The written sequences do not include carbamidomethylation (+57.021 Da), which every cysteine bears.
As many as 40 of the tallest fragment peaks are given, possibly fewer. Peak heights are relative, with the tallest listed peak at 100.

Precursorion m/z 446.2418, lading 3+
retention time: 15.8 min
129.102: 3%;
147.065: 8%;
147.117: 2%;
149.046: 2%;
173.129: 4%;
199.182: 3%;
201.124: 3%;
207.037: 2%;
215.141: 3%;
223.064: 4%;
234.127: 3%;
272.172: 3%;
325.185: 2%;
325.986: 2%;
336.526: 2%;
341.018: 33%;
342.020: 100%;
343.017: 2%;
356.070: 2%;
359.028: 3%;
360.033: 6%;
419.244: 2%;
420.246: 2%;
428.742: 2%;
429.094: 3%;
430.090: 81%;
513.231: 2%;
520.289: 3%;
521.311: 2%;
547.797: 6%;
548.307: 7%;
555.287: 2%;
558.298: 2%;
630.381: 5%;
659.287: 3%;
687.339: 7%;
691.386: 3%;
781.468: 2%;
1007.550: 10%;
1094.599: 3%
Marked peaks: 129.102 = y1-H2O, 201.124 = y2-NH3, 215.141 = a2, 547.797 = y10²⁺, 555.287 = y5, 781.468 = y7, 1007.550 = y9, 1094.599 = y10
Shortlist:
  ELSPELIHEAAK, highly likely, 90%
PTMs: none
Elemental formula: C59H97N15O20
Theoretical neutral mass: 1335.7034 Da
Share of listed intensity explained: 9%
Cleavages seen: 4 of 11
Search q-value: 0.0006
Precursor neutral mass: 1335.704 Da

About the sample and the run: Sample conditions: organism: Schwanniomyces etchellsii; strain: CECT 11406; material: yeast cells. The sample was digested using trypsin. The data come from TripleTOF 6600+.